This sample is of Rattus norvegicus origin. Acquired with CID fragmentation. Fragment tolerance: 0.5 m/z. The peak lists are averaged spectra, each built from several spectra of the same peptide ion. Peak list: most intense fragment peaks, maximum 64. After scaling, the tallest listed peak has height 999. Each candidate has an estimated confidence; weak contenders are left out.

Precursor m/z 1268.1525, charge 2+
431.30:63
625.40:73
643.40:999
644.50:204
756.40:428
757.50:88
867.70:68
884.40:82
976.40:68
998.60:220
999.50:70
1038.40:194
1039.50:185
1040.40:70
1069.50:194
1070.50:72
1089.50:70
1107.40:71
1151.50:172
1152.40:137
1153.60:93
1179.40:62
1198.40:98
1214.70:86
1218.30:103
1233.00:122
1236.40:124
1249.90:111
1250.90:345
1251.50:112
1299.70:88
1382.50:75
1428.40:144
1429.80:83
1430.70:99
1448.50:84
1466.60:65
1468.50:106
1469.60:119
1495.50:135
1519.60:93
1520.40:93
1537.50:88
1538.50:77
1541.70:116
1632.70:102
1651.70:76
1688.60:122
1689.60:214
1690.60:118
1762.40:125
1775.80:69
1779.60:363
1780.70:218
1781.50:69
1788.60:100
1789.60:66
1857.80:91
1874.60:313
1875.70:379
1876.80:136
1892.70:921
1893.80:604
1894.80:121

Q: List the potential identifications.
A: VDLLTFASFLETEANQLPDGNLK (confidence 0.99)

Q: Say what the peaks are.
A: {"643.40": "y6", "1892.70": "b17", "1893.80": "b17 isotope", "756.40": "y7", "1875.70": "b17-H2O isotope", "1779.60": "b16", "1874.60": "b17-H2O", "1780.70": "b16 isotope", "644.50": "y6 isotope", "1069.50": "y10", "1428.40": "y13", "1236.40": "b11", "1688.60": "y15", "1541.70": "y14", "1218.30": "b11-H2O or y22²⁺", "1198.40": "y11", "1519.60": "b14-H2O", "1520.40": "b14-H2O isotope", "757.50": "y7 isotope", "1537.50": "b14", "1448.50": "b13-H2O", "884.40": "y8", "1538.50": "b14 isotope", "1651.70": "b15", "1070.50": "y10 isotope", "1107.40": "b10", "1089.50": "b10-H2O", "1775.80": "y16", "976.40": "b9-H2O", "1466.60": "b13", "431.30": "y4"}

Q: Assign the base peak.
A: m/z: 643.40 | Ion: y6 | Description: the last 6 residues (PDGNLK), charge 1+

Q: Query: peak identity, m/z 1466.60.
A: m/z 1466.60 = b13; the first 13 residues (VDLLTFASFLETE), charge 1+.

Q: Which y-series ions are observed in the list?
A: y4, y6, y7, y8, y10, y11, y13, y14, y15 and y16.

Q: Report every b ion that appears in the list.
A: b10, b11, b13, b14, b15, b16 and b17.